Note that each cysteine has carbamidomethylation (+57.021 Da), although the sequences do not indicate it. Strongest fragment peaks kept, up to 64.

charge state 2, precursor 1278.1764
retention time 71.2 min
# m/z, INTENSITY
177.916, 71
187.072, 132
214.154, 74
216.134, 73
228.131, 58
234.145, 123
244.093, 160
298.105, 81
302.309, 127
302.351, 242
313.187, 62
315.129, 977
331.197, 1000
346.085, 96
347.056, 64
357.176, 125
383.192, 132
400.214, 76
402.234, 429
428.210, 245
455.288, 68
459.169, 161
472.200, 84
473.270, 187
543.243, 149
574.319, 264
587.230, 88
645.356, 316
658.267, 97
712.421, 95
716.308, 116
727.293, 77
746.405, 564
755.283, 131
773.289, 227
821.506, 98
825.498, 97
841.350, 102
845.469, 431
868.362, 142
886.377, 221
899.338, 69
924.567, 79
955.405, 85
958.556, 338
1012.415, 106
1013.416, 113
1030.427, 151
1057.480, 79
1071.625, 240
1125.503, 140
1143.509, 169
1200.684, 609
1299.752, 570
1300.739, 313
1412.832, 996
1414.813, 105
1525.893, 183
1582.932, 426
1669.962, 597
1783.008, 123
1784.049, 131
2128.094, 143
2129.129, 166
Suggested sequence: ADQIDDDLSGILVEILVTATAAPSK - near certain, 99%
Chemical formula: C111H187N27O41; Calculated mass: 2554.3378 Da; Cleavages seen: 22 of 24; Measured neutral mass: 2554.338 Da
Ions assigned: b2 at 187.072, y2-H2O at 216.134, y2 at 234.145, internal-DQ at 244.093, b3-NH3 at 298.105, y3-H2O at 313.187, b3 at 315.129, y3 at 331.197, internal-DDD at 346.085, internal-DQI at 357.176, y4 at 402.234, b4 at 428.210, internal-ILVE at 455.288, internal-IDDD at 459.169, internal-DQID at 472.200, y5 at 473.270, b5 at 543.243, y6 at 574.319, y7 at 645.356, b6 at 658.267, y8 at 746.405, b7-H2O at 755.283, b7 at 773.289, y9 at 845.469, b8-H2O at 868.362, b8 at 886.377, b9-H2O at 955.405, y10 at 958.556, b10-H2O at 1012.415, b10-NH3 at 1013.416, b10 at 1030.427, y11 at 1071.625, b11-H2O at 1125.503, b11 at 1143.509, y12 at 1200.684, y13 at 1299.752, y14 at 1412.832, y15 at 1525.893, y16 at 1582.932, y17 at 1669.962

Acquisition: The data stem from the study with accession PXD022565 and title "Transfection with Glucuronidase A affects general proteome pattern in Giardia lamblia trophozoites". The sample under study is from Giardia duodenalis assemblage B. Recorded for this sample: strain: WBC6; material: trophozoites; genotype: wild type (untransfected); medium: modified TYI-S-33. The sample was digested using trypsin. Precursors were fragmented using HCD; instrument: Q Exactive HF.